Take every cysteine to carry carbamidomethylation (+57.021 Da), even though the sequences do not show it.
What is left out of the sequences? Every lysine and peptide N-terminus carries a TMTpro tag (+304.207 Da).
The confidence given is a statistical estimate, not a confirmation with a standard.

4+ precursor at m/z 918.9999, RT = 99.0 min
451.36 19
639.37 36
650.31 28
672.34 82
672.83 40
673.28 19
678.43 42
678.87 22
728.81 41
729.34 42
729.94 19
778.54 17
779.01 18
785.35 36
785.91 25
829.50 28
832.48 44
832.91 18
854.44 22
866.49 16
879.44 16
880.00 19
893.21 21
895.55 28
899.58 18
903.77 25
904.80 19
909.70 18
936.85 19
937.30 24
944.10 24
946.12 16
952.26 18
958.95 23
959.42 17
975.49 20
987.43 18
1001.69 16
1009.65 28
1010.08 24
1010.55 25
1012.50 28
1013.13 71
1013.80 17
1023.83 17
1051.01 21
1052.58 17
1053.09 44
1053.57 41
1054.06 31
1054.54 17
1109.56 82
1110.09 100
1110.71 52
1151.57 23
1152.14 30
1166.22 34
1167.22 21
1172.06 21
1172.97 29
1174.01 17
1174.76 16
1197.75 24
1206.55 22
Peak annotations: 1110.09 [y15 2+] | 1053.09 [y14 2+] | 678.43 [y7 2+ or a4] | 728.81 [b10 2+] | 785.35 [b11 2+] | 639.37 [y3] | 1166.22 [y16 2+] | 944.10 [y12 2+] | 451.36 [y1] | 866.49 [y5]
Possible identities: {"MVNGQEELHIISMETTSIGKNISTK": "90%"}
Modifications: only the fixed ones; Share of listed intensity explained: 21%; Neutral mass: 3671.970 Da

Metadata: The sample was sourced from Macaca mulatta. Sample conditions: run type: fraction series; material: seminal fluid; mixed conditions: pre-THC, moderate THC, heavy THC and post-discontinuation samples plus pooled reference. The digesting enzyme was trypsin. Mass spectrometer used: Orbitrap Fusion. Fragment tolerance: 0.5 m/z.